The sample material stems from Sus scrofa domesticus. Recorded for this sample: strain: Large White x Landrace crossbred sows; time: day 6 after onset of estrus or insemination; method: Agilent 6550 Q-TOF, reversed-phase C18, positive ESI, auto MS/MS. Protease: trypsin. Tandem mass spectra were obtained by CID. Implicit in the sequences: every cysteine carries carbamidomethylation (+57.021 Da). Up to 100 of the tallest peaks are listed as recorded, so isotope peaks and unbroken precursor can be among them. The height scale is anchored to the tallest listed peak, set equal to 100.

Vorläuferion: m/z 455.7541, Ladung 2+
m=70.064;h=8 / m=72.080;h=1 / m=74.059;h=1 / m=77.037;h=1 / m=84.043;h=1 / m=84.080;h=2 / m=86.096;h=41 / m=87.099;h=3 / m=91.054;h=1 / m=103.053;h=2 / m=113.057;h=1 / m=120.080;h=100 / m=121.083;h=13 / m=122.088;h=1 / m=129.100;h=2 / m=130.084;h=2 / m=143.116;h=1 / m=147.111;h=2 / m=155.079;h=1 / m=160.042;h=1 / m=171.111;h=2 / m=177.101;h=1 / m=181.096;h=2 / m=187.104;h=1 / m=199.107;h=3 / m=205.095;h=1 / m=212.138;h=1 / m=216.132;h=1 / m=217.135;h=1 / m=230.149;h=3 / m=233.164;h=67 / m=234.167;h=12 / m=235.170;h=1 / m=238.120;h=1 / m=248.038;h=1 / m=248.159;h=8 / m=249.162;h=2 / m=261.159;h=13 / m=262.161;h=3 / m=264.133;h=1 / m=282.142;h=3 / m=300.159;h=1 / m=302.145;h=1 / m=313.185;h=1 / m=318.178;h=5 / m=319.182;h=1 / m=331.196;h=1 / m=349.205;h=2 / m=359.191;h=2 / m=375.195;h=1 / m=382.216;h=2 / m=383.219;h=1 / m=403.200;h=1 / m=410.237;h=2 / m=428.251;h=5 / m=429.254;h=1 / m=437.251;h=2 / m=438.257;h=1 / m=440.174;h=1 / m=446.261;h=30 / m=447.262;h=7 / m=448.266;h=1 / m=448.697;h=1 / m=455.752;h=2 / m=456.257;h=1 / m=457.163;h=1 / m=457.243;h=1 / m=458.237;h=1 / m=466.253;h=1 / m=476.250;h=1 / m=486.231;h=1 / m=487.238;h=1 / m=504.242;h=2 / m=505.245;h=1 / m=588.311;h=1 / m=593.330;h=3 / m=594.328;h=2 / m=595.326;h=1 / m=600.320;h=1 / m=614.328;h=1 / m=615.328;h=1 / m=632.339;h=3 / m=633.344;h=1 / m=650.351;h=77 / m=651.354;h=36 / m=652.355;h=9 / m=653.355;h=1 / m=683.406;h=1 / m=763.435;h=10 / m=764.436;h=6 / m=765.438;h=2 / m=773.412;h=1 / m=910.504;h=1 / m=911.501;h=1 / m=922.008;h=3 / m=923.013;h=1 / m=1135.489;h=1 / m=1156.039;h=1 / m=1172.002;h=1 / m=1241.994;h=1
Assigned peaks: 147.11 y1 +K | 248.16 y2 +T | 349.21 y3 +T | 446.26 y4 +P | 593.33 y5 +F | 650.35 y6 +G | 763.44 y7 +L | 382.22 y7++ | 261.16 b2 +FL | 318.18 b3 +G | 129.10 y1-H2O | 130.08 y1-NH3 | 230.15 y2-H2O | 331.20 y3-H2O | 428.25 y4-H2O | 632.34 y6-H2O | 233.16 a2 | 455.75 prec++ | 910.50 prec | 143.12 internal-LG-CO | 171.11 internal-LG | 177.10 internal-GF-CO | 181.10 internal-PT-H2O | 199.11 internal-PT | 205.10 internal-GF | 70.06 immonium P | 74.06 immonium T | 84.08 immonium K-NH3 | 86.10 immonium L/I | 120.08 immonium F | 87.10 immonium L/I iso1 | 121.08 immonium F iso1 | 122.09 immonium F iso2 | 234.17 a2 iso1 | 235.17 a2 iso2 | 249.16 y2 iso1 | 262.16 b2 iso1 | 319.18 b3 iso1 | 429.25 y4-H2O iso1 | 447.26 y4 iso1 | 448.27 y4 iso2 | 456.26 prec++ iso1 | 594.33 y5 iso1 | 595.33 y5 iso2 | 633.34 y6-H2O iso1 | 651.35 y6 iso1 | 652.36 y6 iso2 | 653.36 y6 iso3 | 764.44 y7 iso1 | 765.44 y7 iso2 | 911.50 prec iso1
Leading candidate: FLGFPTTK
Conf.: 0.99
Modified residues: none; Cleavages seen: 7 of 7; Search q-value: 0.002; Measured neutral mass: 909.494 Da; Termini: one end was not made by the enzyme; Residues whose order the peaks leave open: none